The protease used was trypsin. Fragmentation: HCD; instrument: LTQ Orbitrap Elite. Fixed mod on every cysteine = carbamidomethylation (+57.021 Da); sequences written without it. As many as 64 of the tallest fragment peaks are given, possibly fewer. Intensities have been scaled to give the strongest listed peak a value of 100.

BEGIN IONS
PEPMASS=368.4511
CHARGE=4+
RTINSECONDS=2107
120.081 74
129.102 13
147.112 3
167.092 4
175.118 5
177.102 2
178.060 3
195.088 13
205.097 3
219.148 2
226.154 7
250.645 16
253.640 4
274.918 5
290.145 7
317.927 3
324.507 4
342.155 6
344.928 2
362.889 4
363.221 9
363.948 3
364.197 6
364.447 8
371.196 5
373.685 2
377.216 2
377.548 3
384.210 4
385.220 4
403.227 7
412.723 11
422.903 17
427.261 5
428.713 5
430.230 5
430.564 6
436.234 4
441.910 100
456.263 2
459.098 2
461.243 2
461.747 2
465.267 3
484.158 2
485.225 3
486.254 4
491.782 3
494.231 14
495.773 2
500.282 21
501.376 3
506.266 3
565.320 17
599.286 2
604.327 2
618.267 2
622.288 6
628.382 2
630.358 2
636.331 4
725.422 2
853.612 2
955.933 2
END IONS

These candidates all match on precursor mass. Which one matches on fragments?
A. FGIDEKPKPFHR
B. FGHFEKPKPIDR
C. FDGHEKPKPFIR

Best fit: B
Ion types: b and y; matched: 4 for A, 20 for B and 2 for C.

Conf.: very high
Peak assignments:
175.118 y(1)
290.145 y(2)
403.227 y(3)
500.282 y(4)
250.645 y(4)^2+
628.382 y(5)
725.422 y(6)
363.221 y(6)^2+
427.261 y(7)^2+
491.782 y(8)^2+
565.320 y(9)^2+
377.216 y(9)^3+
422.903 y(10)^3+
441.910 y(11)^3+
205.097 b(2)
342.155 b(3)
618.267 b(5)
373.685 b(6)^2+
486.254 b(8)^2+
324.507 b(8)^3+
385.220 y(3)-H2O
177.102 a(2)
363.948 p-H2O^4+
364.197 p-NH3^4+
167.092 internal-GH-CO
195.088 internal-GH
226.154 internal-KP
120.081 immonium F
364.447 p-NH3^4+ M+1